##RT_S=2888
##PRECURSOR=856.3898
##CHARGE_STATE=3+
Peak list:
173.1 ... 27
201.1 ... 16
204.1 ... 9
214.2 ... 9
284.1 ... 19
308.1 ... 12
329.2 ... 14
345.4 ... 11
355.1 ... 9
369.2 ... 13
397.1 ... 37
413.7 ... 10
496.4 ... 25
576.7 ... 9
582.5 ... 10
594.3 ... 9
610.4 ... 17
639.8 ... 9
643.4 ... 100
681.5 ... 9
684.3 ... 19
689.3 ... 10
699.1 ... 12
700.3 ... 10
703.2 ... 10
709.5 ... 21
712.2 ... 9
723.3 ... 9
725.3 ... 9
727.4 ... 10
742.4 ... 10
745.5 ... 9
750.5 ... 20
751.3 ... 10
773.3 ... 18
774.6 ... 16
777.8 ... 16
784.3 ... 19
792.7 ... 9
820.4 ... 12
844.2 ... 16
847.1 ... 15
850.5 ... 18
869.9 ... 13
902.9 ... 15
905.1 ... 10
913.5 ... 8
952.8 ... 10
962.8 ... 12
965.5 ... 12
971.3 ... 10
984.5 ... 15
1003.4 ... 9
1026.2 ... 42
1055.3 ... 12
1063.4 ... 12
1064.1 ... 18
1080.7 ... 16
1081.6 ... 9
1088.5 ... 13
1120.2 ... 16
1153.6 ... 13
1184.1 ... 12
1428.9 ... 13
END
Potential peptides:
- TVQIMAERPDGTM(ox)GVDEC(cam)EAVSR (likely, 65%)
- TVQIM(ox)AERPDGTMGVDEC(cam)EAVSR (long shot, 35%)
Protein match: Ribosome maturation factor RimP (rimP, A9W685); Location: 46-68; Taxon: Methylorubrum extorquens
Labelled peaks under the best match: a(2) 173.1; b(2) 201.1; b(3) 329.2; y(19)+++ 709.5; b(7) 773.3; y(17)++ 962.8; y(8) 965.5; b(9) 1026.2; y(19)++ 1063.4; y(20)++ 1120.2; b(21)++ 1153.6; y(21)++ 1184.1

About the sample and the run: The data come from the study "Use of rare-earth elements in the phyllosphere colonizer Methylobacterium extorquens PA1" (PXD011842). The sample material stems from Methylorubrum extorquens PA1. Sample conditions: strain: PA1; material: bacterial cells. The proteins underwent trypsin digestion. The spectra come from Orbitrap Fusion, and fragmentation was by HCD. Low-resolution MS/MS; allow 0.5 m/z on fragment masses.